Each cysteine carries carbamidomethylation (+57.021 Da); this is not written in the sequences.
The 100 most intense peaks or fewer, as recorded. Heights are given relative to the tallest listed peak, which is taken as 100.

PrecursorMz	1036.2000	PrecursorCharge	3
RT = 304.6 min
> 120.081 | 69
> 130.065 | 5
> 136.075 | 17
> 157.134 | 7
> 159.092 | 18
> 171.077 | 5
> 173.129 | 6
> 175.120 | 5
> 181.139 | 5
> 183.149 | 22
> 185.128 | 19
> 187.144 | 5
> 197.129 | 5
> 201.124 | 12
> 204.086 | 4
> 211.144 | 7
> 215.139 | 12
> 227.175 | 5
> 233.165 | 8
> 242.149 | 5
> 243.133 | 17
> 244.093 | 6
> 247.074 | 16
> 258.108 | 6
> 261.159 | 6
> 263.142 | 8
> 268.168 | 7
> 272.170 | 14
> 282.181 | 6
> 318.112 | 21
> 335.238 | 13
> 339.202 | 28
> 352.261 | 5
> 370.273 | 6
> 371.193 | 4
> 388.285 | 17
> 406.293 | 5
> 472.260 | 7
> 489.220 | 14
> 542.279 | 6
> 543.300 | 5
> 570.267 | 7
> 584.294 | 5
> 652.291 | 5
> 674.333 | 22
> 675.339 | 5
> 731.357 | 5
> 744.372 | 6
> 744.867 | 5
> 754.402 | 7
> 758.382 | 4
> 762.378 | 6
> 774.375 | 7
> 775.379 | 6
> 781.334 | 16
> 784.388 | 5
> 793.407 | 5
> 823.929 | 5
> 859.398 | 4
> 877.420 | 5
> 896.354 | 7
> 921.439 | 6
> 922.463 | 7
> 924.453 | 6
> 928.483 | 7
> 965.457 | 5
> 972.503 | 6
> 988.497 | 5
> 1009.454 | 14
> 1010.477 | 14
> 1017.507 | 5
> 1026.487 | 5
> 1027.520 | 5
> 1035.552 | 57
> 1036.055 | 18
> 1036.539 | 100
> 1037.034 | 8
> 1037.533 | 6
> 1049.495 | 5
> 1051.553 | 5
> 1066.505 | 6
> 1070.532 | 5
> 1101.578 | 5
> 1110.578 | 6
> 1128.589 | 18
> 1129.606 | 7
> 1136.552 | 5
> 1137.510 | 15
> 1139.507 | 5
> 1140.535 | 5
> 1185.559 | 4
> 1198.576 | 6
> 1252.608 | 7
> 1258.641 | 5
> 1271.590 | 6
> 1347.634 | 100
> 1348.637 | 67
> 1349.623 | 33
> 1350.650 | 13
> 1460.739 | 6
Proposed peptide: LFTSPAGQGLGVLEQFIPLQLDEYGCPR picked at isotope +1, 90%
Monoisotopic mass: 3104.5641 Da
Intensity explained: 38%
Bond coverage: 13 of 27
Source protein: Cell surface hyaluronidase CEMIP2 (CEMIP2, Q9UHN6)
Observed mass: 3105.578 Da (M+1 peak)
Residues whose order the peaks leave open: L1-F2, T3-L10, G11-V12, L13-F16, P18-L19, G25-C26
Ions assigned: 120.08 Imm-F; 136.08 Imm-Y; 175.12 y1; 233.17 a2; 261.16 b2; 272.17 y2; 339.20 int(PLQ); 371.19 int(LEQ); 489.22 y4; 652.29 y5; 674.33 y11++; 781.33 y6; 784.39 b8-H2O; 896.35 y7; 924.45 y15-NH3++; 972.50 b10; 1009.45 y8; 1110.58 b12-H2O; 1128.59 b12; 1137.51 y9; 1347.63 y11; 1348.64 y11 isotope; 1460.74 y12

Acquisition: This one is from Homo sapiens. Sample conditions: strain: RPE-1; material: cells; time: 2 h chase. Enzyme: trypsin. Acquired with HCD fragmentation.